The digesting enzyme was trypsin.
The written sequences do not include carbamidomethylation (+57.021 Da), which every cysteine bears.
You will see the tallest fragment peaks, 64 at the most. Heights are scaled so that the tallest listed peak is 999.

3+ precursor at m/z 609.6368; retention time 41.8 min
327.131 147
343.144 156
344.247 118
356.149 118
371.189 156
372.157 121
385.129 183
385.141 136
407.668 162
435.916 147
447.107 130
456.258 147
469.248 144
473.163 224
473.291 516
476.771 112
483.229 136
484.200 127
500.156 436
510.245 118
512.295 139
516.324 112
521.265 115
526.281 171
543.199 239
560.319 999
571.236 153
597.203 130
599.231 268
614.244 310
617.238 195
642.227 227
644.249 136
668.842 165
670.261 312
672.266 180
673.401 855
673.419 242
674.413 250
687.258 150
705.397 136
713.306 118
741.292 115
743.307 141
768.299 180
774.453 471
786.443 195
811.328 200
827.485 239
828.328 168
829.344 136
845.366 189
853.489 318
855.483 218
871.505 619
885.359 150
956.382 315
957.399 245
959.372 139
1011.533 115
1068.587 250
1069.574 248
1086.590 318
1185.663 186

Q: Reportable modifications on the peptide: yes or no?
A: No, nothing to report.

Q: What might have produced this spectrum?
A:
1) AADSCHVSQPTLSGQIR [0.99]

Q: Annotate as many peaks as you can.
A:
560.319,y5
673.401,y6
871.505,y8
473.291,y4
774.453,y7
500.156,DSCH internal
853.489,y8-H2O
1086.590,y10
956.382,b9
1068.587,y10-H2O
1069.574,y10-NH3
642.227,b6
1185.663,y11
385.129,SCH internal
828.328,b8
327.131,b4-H2O
456.258,y4-NH3
484.200,SCHV internal
713.306,a7
741.292,b7